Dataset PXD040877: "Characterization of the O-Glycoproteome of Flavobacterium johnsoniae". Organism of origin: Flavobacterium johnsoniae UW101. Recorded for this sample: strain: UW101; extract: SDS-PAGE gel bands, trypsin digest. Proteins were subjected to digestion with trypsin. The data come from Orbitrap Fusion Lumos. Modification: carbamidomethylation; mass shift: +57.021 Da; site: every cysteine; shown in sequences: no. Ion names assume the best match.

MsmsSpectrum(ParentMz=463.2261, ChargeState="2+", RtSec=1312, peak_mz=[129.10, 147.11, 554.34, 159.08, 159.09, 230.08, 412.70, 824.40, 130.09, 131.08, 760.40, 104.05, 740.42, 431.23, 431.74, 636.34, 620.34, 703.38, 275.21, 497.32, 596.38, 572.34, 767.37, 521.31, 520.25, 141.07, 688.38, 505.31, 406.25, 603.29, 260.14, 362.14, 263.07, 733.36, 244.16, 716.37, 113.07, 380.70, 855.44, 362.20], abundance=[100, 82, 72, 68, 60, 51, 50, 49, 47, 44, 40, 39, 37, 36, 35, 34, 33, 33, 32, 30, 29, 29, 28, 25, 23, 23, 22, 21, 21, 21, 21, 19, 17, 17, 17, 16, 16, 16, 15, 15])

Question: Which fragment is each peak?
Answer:
147.11,y1
275.21,y2
406.25,y3
505.31,y4
620.34,y5
767.37,y6
824.40,y7
412.70,y7²⁺
159.08,b2
129.10,y1-H2O
130.09,y1-NH3
703.38,y6-CH4SO
760.40,y7-CH4SO
380.70,y7-CH4SO²⁺
141.07,b2-H2O
131.08,a2
431.23,precursor-CH4SO²⁺
362.14,internal M[+15.9949]DV
104.05,immonium M

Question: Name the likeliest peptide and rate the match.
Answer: TGM[+15.9949]DVMKK (strong) / TGMDVM[+15.9949]KK (very weak)
The peaks do not settle the modification site.
Likely co-fragmented peptide: ADWGPRPK, charge 2, m/z 463.74; its peaks: y2 244.16, y4 497.32, y5 554.34, y6 740.42, y7 855.44